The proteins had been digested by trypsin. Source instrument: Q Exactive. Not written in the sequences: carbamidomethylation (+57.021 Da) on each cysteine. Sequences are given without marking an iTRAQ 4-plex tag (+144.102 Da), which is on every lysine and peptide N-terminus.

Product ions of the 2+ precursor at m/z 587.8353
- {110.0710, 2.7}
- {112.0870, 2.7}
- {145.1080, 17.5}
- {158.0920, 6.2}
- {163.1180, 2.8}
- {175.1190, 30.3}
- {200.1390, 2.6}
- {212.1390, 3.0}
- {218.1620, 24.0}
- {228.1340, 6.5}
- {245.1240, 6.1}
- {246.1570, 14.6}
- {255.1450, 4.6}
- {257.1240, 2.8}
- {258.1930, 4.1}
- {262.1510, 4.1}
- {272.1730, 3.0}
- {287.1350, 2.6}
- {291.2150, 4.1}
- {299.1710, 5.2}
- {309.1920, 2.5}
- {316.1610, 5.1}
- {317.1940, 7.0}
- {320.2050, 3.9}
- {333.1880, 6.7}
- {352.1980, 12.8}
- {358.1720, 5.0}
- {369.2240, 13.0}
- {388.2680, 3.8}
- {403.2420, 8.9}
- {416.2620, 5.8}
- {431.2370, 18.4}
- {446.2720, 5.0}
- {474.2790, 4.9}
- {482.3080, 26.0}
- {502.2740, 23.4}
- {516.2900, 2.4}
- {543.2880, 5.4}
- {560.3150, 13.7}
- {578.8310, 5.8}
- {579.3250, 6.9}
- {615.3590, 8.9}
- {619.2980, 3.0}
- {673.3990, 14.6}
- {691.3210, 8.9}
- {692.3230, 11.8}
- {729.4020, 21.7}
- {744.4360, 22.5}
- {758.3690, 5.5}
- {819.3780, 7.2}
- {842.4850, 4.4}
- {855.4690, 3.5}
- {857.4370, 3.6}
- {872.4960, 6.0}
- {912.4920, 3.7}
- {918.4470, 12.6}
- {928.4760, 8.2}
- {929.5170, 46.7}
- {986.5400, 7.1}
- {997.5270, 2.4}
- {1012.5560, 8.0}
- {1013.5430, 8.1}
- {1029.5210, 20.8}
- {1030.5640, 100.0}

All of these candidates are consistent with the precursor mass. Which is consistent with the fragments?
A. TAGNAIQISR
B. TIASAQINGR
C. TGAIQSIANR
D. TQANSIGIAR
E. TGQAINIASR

E = TGQAINIASR. Matched b and y ions per candidate: 5 for A, 3 for B, 6 for C, 4 for D and 15 for E.

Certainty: 0.99
Assignments:
y1: 175.1190
y2: 262.1510
y3: 333.1880
y4: 446.2720
y5: 560.3150
y6: 673.3990
y7: 744.4360
y8: 872.4960
y9: 929.5170
b1: 246.1570
b3: 431.2370
b4: 502.2740
b5: 615.3590
b6: 729.4020
b7: 842.4850
y1-NH3: 158.0920
y2-NH3: 245.1240
y3-NH3: 316.1610
y5-NH3: 543.2880
y8-NH3: 855.4690
y9-NH3: 912.4920
a1: 218.1620
a3: 403.2420
a4: 474.2790
parent-H2O 2+: 578.8310
parent-NH3 2+: 579.3250
internal-IN-CO: 200.1390
internal-IN: 228.1340
internal-GQA: 257.1240
internal-AIN: 299.1710
immonium R-NH3: 112.0870
tag ion: 145.1080